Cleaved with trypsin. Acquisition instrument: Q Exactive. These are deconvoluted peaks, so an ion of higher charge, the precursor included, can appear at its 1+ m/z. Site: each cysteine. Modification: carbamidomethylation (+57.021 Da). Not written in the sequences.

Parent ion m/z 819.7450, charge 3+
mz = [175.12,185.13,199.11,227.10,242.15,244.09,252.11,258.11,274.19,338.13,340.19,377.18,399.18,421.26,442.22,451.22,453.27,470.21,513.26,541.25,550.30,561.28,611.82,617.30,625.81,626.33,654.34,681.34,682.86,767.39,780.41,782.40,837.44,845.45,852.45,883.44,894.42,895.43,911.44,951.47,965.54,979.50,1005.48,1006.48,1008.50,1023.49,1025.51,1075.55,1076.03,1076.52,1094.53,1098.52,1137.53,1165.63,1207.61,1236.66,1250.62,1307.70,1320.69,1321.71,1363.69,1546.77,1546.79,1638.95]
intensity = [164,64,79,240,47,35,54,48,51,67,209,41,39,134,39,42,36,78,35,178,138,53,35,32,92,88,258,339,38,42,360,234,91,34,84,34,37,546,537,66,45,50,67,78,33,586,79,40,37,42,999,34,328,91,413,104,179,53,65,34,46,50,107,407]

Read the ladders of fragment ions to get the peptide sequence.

The precursor appears at m/z 819.7450 with charge 3+; its neutral mass is 2456.213 Da.

Reading from the C-terminal end, the y series starts at water plus a proton (19.018):
y1 175.12: +156.10 = R
y2 274.19: +99.07 = V
y3 421.26: +147.07 = F
y4 550.30: +129.04 = E
y5 681.34: +131.04 = M
y6 780.41: +99.07 = V
y7 895.43: +115.02 = D
y8 1023.49: +128.06 = Q
y9 1094.53: +71.04 = A
y10 1207.61: +113.08 = L/I
y11 1320.69: +113.08 = L/I
y13 1546.79: +226.10 = a gap that may be E + P (this step gives no order)
Between the last y ion and the whole peptide (MH+): 910.43 = a gap, left open

b ions in order from the N-terminus, measured from a proton (1.007):
b? 252.11: +251.10 = a gap that may be H + N (this step gives no order)
b? 399.18: +147.07 = F
b? 470.21: +71.03 = A
b? 541.25: +71.04 = A
b? 654.34: +113.09 = L/I
b? 782.40: +128.06 = Q
b? 911.44: +129.04 = E
b? 1008.50: +97.06 = P
b? 1137.53: +129.03 = E
b? 1250.62: +113.09 = L/I
b? 1363.69: +113.07 = L/I

Partial sequence: {251.10}FAALQEPELLAQDVMEFVR. L = Leu or Ile.

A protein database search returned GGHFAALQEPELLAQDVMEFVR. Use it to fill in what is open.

251.10 = GGH (calculated 251.102)
Calculated mass 2456.216 Da; observed 2456.213 Da.

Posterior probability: 99%
Peak assignments:
y1 175.12
internal AL 185.13
internal EP-CO 199.11
internal EP 227.10
internal LQ 242.15
internal QD 244.09
b3 252.11
internal QE 258.11
y2 274.19
internal PEL 340.19
b4 399.18
y3 421.26
internal PELL 453.27
b5 470.21
b6 541.25
y4 550.30
b12-NH3^2 617.30
b12^2 625.81
b7 654.34
y5 681.34
y6 780.41
b8 782.40
a9 883.44
y7 895.43
b9 911.44
y8-H2O 1005.48
y8-NH3 1006.48
b10 1008.50
y8 1023.49
y9-H2O 1076.52
y9 1094.53
b11 1137.53
y10 1207.61
b12 1250.62
y11 1320.69
b13 1363.69
y13 1546.79